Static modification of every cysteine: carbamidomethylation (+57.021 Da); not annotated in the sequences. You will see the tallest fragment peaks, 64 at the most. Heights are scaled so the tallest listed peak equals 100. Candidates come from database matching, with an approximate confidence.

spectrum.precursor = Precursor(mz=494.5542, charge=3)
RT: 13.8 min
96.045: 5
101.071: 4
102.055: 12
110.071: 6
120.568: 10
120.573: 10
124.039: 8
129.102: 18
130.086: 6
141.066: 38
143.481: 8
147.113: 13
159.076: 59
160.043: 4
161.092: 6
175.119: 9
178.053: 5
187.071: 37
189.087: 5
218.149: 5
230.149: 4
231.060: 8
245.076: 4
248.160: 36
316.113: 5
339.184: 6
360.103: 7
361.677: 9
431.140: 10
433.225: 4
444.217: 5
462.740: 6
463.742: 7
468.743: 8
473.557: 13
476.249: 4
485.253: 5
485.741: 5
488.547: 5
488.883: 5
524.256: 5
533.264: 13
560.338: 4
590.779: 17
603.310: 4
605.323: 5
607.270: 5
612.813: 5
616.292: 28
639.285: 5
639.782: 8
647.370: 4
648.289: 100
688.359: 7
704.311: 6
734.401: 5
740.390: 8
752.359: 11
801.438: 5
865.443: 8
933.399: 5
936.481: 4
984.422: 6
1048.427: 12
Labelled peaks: y1 = 147.113, y2 = 248.160, y5 = 605.323, y6 = 752.359, y7 = 865.443, y7^2+ = 433.225, y8 = 936.481, y8^2+ = 468.743, y9^2+ = 533.264, y10^2+ = 590.779, y11^2+ = 648.289, b2 = 187.071, y1-18 = 129.102, y1-17 = 130.086, y2-18 = 230.149, y6-64 = 688.359, y9-18^2+ = 524.256, y11-64^2+ = 616.292, y11-18^2+ = 639.285, y11-17^2+ = 639.782, a2 = 159.076, precursor-18^3+ = 488.547, DD internal = 231.060, ED internal = 245.076, DEA internal = 316.113, EDD internal = 360.103, DDEA internal = 431.140, imm E = 102.055, precursor-18^3+ iso1 = 488.883
Putative IDs:
  GEDDEAIM(ox)KNDTK [99%]
PTMs: oxidation on M8
Theoretical neutral mass: 1480.6352 Da
Mass error: +3.8 ppm
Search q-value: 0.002
Taxon: Caenorhabditis elegans
Precursor neutral mass: 1480.641 Da
Termini: one end was not made by the enzyme

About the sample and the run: The sample comes from Caenorhabditis elegans. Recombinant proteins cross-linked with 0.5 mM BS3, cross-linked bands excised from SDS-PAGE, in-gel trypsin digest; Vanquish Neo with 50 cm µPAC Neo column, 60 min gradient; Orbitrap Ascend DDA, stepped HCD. Digested with trypsin. The measurements were made on Orbitrap Ascend.